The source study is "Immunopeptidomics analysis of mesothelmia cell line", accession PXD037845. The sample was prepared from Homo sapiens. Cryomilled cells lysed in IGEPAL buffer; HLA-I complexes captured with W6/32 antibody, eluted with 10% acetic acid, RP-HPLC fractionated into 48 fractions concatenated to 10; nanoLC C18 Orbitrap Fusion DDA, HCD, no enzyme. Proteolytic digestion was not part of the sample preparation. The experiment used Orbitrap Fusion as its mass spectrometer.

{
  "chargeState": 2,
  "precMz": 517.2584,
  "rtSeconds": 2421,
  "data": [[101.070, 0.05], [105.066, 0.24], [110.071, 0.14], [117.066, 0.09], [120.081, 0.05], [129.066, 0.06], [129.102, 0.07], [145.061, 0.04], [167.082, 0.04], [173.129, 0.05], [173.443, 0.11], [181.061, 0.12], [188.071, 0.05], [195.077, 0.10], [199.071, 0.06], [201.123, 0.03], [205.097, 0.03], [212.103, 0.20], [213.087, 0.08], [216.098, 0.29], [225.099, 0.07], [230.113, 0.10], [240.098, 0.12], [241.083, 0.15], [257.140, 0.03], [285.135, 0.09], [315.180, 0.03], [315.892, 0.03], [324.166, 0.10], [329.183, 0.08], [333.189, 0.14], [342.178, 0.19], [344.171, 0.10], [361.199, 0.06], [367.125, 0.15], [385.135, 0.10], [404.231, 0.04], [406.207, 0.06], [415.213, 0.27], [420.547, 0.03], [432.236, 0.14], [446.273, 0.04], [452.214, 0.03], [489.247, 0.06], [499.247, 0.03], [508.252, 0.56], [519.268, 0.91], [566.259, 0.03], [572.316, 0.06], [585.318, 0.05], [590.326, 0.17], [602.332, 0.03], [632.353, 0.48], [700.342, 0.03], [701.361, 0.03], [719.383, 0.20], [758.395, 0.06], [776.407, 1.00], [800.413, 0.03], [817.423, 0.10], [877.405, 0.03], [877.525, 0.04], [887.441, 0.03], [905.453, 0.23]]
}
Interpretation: QEGSLSARW (very high, 99%)
PTMs: none
Molecular formula: C44H68N14O15
Calculated monoisotopic mass: 1032.4989 Da
Precursor error: +3.3 ppm
Intensity explained: 60%
Bond coverage: 8 of 8
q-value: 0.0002
Source protein: DNA-dependent protein kinase catalytic subunit (PRKDC, P78527)
Order not fixed by the main ion series: none
Annotated peaks: 101.070 is a1, 117.066 is int. GS-CO, 145.061 is int. GS, 173.129 is int. SL-CO, 201.123 is int. SL, 205.097 is y1, 230.113 is a2, 240.098 is b2-H2O, 241.083 is b2-NH3, 315.180 is int. SAR, 344.171 is y2-NH3, 361.199 is y2, 385.135 is b4-NH3, 406.207 is b8-H2O++, 415.213 is b8++, 432.236 is y3, 508.252 is precursor-H2O++, 519.268 is y4, 632.353 is y5, 719.383 is y6, 758.395 is y7-H2O, 776.407 is y7, 887.441 is y8-H2O, 905.453 is y8